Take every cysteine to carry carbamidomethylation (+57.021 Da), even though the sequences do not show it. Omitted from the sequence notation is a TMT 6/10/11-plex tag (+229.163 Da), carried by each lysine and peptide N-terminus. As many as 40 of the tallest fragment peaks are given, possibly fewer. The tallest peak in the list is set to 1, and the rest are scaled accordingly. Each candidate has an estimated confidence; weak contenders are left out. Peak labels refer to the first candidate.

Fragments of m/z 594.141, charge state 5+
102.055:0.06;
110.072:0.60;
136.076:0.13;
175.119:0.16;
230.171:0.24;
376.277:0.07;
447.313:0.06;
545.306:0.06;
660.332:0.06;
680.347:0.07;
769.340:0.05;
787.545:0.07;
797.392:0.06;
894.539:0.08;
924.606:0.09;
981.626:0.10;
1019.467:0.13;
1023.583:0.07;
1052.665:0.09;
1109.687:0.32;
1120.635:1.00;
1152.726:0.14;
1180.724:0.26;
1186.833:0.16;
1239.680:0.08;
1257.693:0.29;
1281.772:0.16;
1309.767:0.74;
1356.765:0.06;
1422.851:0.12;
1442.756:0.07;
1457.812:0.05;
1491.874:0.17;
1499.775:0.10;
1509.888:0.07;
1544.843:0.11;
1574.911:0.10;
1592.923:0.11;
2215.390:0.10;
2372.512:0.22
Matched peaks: 175.119 y1 +R, 894.539 y5, 1023.583 y6 +E, 1120.635 y7 +P, 1257.693 y8 +H, 1356.765 y9 +V, 1457.812 y10 +T, 1544.843 y11 +S, 787.545 b3 +TVK, 924.606 b4 +H, 981.626 b5 +G, 1052.665 b6 +A, 1109.687 b7 +G, 1180.724 b8 +A, 1309.767 b9 +E, 1422.851 b10 +I, 1509.888 b11 +S, 1239.680 y8-H2O, 1491.874 b11-H2O, 1592.923 b12-H2O, 1152.726 a8, 1281.772 a9, 102.055 imm. E, 110.072 imm. H, 136.076 imm. Y, 230.171 whole tag
Interpretation: TVKHGAGAEISTVHPEQYAKR - 99%
Modifications: only the fixed ones; Chemical formula: C123[13C]12H219N34[15N]3O37; Theoretical neutral mass: 2965.6706 Da; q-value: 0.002; Source protein: Phosphatidylinositol 5-phosphate 4-kinase type-2 gamma (PIP4K2C, Q8TBX8); Neutral mass: 2965.669 Da

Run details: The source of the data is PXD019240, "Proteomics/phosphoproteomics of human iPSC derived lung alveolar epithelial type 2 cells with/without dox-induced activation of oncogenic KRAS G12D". The sample was sourced from Homo sapiens. Sample conditions: strain: iPSC line with NKX2-1 GFP and SFTPC tdTomato reporters; material: iPSC-derived alveolar epithelial type 2 cells; genotype: doxycycline-inducible KRAS G12D in AAVS1; extract: whole proteome; tmt mix: doxycycline vs vehicle. Proteins were proteolysed with trypsin. The measurements were made on Q Exactive HF-X. The peak lists were processed by MaxQuant, which moves fragments of known charge to their 1+ m/z.